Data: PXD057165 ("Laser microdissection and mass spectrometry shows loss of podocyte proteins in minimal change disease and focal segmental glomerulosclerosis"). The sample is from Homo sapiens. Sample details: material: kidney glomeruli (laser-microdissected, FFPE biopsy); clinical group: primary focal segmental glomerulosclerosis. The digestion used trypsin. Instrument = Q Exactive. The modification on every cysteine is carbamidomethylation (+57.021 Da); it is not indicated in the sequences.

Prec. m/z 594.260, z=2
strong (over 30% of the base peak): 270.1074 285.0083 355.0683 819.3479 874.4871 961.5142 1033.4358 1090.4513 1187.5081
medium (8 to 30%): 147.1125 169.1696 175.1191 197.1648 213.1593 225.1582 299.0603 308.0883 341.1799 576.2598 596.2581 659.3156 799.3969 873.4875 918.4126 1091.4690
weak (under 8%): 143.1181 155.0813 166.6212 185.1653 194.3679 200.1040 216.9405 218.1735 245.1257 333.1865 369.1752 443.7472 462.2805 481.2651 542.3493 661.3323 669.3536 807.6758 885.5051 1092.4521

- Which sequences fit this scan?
  PGDVCYYASR
Certainty: 0.99

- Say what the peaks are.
  - 175.1191: y1
- 333.1865: y3
- 659.3156: y5
- 819.3479: y6
- 918.4126: y7
- 1033.4358: y8
- 1090.4513: y9
- 155.0813: b2
- 270.1074: b3
- 369.1752: b4
- 245.1257: y2-NH3
- 341.1799: a4
- 1187.5081: parent

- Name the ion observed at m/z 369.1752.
  The ion at m/z 369.1752 is b4, corresponding to the first 4 residues (PGDV), charge 1+.

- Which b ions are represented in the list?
  b2, b3 and b4.

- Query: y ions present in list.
  y1, y3, y5, y6, y7, y8 and y9.